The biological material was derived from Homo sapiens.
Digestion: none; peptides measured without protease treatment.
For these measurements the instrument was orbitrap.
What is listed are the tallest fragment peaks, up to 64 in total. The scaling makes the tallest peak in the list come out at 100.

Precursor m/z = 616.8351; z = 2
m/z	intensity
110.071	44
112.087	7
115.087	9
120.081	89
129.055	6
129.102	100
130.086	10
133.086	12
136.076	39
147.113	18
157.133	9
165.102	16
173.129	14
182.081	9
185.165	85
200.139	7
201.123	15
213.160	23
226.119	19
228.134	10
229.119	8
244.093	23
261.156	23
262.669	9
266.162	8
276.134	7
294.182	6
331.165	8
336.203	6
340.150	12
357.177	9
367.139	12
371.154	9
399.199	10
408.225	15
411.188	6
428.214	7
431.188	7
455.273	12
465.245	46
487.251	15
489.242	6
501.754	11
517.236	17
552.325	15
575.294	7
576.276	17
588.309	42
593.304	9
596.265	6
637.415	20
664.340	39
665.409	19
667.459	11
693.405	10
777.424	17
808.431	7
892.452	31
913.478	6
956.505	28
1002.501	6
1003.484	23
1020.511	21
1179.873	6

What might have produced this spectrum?
  LVQDLAQGFNK (99%)

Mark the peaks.
y(1)-H2O 129.102, imm. F 120.081, a(2) 185.165, y(4) 465.245, y(6) 664.340, y(8) 892.452, y(2) 261.156, y(9)-NH3 1003.484, b(2) 213.160, int(QD) 244.093, y(9) 1020.511, y(1) 147.113, y(5)-NH3 576.276, y(7) 777.424, int(DL-CO) 201.123, y(3) 408.225, y(9)-H2O²⁺ 501.754, int(VQ) 228.134, y(1)-NH3 130.086, y(5) 593.304, int(QDL) 357.177, int(DL) 229.119, int(QDLA) 428.214, int(VQ-CO) 200.139, y(9)-H2O 1002.501

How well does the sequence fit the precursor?
The mass error is -0.4 ppm, as the calculated m/z is 616.8353.

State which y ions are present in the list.
y1, y2, y3, y4, y5, y6, y7, y8 and y9.